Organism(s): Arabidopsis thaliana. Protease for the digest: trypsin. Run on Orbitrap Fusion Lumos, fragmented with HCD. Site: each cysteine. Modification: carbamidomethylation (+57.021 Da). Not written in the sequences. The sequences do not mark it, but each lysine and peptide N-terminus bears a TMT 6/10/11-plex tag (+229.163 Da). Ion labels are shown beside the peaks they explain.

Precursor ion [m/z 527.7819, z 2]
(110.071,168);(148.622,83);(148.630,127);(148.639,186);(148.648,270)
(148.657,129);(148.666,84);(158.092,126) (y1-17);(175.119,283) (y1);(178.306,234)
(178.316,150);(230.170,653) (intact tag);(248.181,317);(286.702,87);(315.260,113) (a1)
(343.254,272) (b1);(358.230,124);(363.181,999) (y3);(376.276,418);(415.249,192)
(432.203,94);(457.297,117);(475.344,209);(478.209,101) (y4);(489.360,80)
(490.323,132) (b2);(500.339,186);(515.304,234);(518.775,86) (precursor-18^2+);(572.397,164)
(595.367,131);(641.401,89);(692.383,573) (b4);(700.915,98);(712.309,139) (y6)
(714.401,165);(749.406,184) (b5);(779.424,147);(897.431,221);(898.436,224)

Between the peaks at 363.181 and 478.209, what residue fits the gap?
Between the peaks lies a gap of 115.028, matching asparagine (N) with deamidation, for which the residue mass is 115.027.

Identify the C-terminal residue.
Arginine, R.

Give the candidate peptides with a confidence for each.
LFSN[Deamidated]GMR [confident]